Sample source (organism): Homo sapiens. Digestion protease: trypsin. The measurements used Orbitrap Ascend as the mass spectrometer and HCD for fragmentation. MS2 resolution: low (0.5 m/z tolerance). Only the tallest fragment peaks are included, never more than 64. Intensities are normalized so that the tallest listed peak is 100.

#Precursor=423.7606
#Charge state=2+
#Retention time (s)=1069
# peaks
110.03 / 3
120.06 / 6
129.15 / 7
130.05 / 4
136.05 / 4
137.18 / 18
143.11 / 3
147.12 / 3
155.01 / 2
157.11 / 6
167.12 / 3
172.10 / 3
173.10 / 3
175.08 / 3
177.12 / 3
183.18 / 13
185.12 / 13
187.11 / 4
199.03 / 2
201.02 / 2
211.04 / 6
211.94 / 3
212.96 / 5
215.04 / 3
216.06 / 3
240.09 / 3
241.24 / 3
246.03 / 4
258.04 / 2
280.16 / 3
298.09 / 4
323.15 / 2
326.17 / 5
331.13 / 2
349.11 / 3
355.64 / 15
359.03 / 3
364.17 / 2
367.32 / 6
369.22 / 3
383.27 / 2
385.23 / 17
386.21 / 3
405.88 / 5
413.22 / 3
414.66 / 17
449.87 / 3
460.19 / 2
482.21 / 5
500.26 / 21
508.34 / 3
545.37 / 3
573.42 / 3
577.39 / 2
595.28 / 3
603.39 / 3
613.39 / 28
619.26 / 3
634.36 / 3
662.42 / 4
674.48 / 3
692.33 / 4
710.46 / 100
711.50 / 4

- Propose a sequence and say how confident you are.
  * K(+8.01)PIDSLR(+10.01) [secure]

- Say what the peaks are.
  y6 710.46 | y5 613.39 | y4 500.26 | precursor-18^2+ 414.66 | y3 385.23 | y6^2+ 355.64 | y1 185.12 | y4-18 482.21 | y6 M+1 711.50 | b6 662.42 | b2-18 216.06 | y1-18 167.12 | y2-18 280.16 | y3 M+1 386.21

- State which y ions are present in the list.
  y1, y3, y4, y5 and y6.